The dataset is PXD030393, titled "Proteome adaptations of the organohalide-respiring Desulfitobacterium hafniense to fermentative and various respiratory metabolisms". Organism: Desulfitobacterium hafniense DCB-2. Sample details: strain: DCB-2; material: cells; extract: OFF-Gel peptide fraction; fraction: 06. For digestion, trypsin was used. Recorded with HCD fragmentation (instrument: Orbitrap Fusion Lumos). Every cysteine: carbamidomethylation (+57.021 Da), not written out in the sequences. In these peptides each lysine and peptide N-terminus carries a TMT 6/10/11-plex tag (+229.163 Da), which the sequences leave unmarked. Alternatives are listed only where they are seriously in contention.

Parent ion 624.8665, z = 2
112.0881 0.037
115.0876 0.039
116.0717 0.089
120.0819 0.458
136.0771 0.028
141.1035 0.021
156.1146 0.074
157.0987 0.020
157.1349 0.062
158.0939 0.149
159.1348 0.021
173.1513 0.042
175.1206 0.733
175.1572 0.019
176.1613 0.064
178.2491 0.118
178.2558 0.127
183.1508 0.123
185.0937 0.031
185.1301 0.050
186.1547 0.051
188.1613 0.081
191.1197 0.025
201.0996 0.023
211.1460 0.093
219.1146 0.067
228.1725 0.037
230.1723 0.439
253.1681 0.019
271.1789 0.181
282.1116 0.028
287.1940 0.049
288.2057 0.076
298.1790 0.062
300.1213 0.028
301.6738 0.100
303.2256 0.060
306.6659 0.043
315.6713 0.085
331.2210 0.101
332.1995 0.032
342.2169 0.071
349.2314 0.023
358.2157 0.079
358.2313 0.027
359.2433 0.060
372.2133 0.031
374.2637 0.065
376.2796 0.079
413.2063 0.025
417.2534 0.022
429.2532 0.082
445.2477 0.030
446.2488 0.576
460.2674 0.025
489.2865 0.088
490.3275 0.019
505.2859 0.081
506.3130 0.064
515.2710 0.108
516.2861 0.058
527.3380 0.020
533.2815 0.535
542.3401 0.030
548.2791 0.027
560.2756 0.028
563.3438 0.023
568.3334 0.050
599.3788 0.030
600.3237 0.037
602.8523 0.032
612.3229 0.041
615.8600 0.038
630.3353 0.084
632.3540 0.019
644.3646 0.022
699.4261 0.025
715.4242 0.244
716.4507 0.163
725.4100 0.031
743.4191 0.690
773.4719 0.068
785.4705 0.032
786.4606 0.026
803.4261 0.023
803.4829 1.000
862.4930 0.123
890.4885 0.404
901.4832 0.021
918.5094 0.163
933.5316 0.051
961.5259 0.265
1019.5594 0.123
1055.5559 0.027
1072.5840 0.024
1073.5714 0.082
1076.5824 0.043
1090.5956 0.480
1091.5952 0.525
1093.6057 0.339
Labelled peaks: y1 +R 175.1206; y2 +L 288.2057; y3 +A 359.2433; y4 +F 506.3130; y6 +PI 716.4507; y7 +S 803.4829; y8 +D 918.5094; b1 +T 331.2210; b2 +D 446.2488; b3 +S 533.2815; b4 +P 630.3353; b5 +I 743.4191; b6 +F 890.4885; b7 +A 961.5259; y1-NH3 158.0939; y2-NH3 271.1789; y3-NH3 342.2169; y4-NH3 489.2865; y6-NH3 699.4261; y7-H2O 785.4705; y7-NH3 786.4606; y8-NH3 901.4832; b3-H2O 515.2710; b4-H2O 612.3229; b5-H2O 725.4100; a1 303.2256; a3 505.2859; a5 715.4242; a6 862.4930; a7 933.5316; precursor-H2O 2+ 615.8600; int. SP-CO 157.0987; int. AL-CO 157.1349; int. PI-CO 183.1508; int. SP 185.0937; int. AL 185.1301; int. FA-CO 191.1197; int. PI 211.1460; int. FA 219.1146; int. DSP-H2O 282.1116; int. SPI 298.1790; int. DSP 300.1213; int. IFA 332.1995; int. PIF 358.2157; int. DSPI 413.2063; int. PIFA 429.2532; int. SPIF 445.2477; int. PIFAL 542.3401; imm R-NH3 112.0881; imm F 120.0819; tag ion 230.1723
Top candidate: TDSPIFALR
Certainty: very high
Chemical formula: C54[13C]4H94N13[15N]O16
Monoisotopic mass: 1247.7077 Da
Backbone bonds with an ion: 8 of 8
Source protein: Major facilitator superfamily MFS_1 (Dhaf_3169, B8G1D9)
Residues: 246-254